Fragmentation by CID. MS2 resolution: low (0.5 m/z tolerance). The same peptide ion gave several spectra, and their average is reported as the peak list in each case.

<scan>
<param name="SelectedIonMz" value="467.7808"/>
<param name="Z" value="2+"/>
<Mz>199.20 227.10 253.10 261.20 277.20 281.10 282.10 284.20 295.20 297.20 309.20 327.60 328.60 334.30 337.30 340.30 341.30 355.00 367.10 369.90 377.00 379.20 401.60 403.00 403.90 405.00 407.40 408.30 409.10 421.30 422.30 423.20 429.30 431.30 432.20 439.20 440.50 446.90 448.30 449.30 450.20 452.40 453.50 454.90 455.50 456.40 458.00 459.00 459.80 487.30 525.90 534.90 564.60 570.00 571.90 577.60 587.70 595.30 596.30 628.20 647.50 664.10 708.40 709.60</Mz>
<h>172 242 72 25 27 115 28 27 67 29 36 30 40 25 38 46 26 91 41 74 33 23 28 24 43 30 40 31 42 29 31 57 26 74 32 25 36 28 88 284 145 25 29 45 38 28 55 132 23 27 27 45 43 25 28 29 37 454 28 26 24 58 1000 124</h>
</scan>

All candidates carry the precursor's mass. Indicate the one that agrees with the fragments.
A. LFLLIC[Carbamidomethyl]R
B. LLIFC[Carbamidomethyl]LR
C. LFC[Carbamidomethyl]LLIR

The answer is B. Tally of matched b and y ions: 5 for A, 8 for B and 5 for C.

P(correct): 95%
Identified fragments:
* 199.20 = a2
* 227.10 = b2
* 340.30 = b3
* 355.00 = y5^2+
* 448.30 = y3
* 459.00 = prec-H2O^2+
* 487.30 = b4
* 595.30 = y4
* 596.30 = y4 13C
* 708.40 = y5
* 709.60 = y5 13C